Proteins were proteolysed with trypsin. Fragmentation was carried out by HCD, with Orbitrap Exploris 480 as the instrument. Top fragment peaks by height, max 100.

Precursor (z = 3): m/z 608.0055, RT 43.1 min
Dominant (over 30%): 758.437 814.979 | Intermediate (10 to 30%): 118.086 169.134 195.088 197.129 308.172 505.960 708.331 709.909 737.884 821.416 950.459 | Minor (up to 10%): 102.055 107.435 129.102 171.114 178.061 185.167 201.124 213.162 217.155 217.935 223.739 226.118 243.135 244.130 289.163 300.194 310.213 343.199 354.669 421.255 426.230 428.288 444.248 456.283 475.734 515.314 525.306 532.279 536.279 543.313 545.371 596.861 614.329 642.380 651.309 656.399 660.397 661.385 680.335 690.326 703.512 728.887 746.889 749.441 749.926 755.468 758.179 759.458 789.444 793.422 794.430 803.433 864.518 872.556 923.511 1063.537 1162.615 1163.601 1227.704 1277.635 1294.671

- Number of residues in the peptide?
  Length: 17 residues.

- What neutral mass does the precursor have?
  A neutral mass of 1820.995 Da follows from (m/z − 1.00728) × 3.

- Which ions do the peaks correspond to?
  - 118.086: y1 +V
- 217.155: y2 +V
- 545.371: y5 +KSL
- 660.397: y6 +D
- 759.458: y7 +V
- 872.556: y8 +L
- 543.313: y15^3
- 195.088: b2 +GH
- 308.172: b3 +L
- 421.255: b4 +I
- 536.279: b5 +D
- 651.309: b6 +D
- 708.331: b7 +G
- 354.669: b7^2
- 821.416: b8 +L
- 950.459: b9 +E
- 475.734: b9^2
- 1063.537: b10 +L
- 532.279: b10^2
- 1162.615: b11 +V
- 1277.635: b12 +D
- 746.889: b14^2 +KS
- 803.433: b15^2 +L
- 642.380: y6-H2O
- 690.326: b7-H2O
- 737.884: b14-H2O^2
- 794.430: b15-H2O^2
- 680.335: a7
- 793.422: a8
- 300.194: int(SLV)
- 343.199: int(VDK)
- 428.288: int(KSLV)
- 444.248: int(DKSL)
- 456.283: int(LVDK)
- 102.055: E immonium

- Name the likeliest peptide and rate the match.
  GHLIDDGLELVDKSLVV
ID confidence: 0.99